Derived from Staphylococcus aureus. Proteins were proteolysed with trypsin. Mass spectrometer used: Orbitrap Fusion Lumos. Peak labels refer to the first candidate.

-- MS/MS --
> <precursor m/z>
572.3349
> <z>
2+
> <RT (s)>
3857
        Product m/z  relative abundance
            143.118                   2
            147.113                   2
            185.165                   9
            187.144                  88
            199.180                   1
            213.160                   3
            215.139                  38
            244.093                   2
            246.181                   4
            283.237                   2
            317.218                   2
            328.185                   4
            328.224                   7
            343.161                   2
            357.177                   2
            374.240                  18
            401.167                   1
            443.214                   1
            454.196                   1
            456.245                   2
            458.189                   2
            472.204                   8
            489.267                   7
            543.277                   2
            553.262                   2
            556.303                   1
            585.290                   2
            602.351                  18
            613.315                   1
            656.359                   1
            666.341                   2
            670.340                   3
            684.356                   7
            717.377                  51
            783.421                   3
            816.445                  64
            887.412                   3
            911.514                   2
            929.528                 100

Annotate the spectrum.
147.11  y1 +K
246.18  y2 +V
317.22  y3 +A
374.24  y4 +G
489.27  y5 +D
602.35  y6 +L
717.38  y7 +D
816.45  y8 +V
929.53  y9 +I
215.14  b2 +TI
328.22  b3 +I
911.51  y9-H2O
187.14  a2
185.17  IV-CO internal
213.16  IV internal
244.09  DGA internal
328.19  IVD internal
343.16  DGAV internal
357.18  LDGA internal
401.17  DLDG internal
443.21  VDLD internal

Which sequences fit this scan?
1. TIIVDLDGAVK 0.99

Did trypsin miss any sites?
The peptide contains none.

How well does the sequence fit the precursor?
Using the theoretical m/z of 572.3346, one obtains an error of +0.5 ppm.